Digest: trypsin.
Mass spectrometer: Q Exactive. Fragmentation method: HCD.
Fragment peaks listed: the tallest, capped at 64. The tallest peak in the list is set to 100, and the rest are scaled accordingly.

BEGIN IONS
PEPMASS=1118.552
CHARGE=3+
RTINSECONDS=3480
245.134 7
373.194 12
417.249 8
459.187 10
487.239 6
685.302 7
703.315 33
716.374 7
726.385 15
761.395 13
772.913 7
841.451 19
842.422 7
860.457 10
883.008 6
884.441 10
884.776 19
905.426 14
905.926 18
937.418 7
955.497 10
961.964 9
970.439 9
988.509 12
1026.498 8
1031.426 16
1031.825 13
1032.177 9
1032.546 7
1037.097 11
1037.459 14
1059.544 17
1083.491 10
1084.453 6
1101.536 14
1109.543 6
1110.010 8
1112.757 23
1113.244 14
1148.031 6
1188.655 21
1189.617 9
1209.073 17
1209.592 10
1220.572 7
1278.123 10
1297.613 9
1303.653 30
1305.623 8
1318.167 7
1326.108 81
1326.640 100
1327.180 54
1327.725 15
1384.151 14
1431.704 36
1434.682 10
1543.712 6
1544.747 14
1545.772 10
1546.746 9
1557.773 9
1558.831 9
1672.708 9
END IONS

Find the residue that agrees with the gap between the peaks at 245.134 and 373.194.
A difference of 128.060 is observed; it matches glutamine (Q), residue mass 128.059.

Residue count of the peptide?
Length: 28 residues.

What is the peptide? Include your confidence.
IMQNTDPHSQEYVEHLKDEAQVC(cam)AIIER
P(correct): 0.99

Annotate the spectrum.
245.13 b2 | 373.19 b3 | 417.25 y3 | 459.19 int(QNTD) | 487.24 b4 | 685.30 b6-H2O | 703.32 b6 | 716.37 y12(2+) | 761.40 y6 | 772.91 y13(2+) | 841.45 y14(2+) | 860.46 y7 | 937.42 b8 | 955.50 y16(2+) | 988.51 y8 | 1059.54 y9 | 1083.49 b18(2+) | 1101.54 y18(2+) | 1148.03 b19(2+) | 1209.07 y20(2+) | 1303.65 y11 | 1431.70 y12 | 1543.71 b13 | 1546.75 y26-NH3(2+) | 1672.71 b14

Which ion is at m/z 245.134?
m/z 245.134 is labelled b2, which refers to the first 2 residues (IM), charge 1+.

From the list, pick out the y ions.
y3, y6, y7, y8, y9, y11, y12, y13, y14, y16, y18 and y20.

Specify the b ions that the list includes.
b2, b3, b4, b6, b8, b13, b14, b18 and b19.

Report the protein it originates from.
Eukaryotic translation initiation factor 3 subunit C-like protein (EIF3CL, B5ME19), residues 459 to 486 (other genes whose proteins hold it: 1).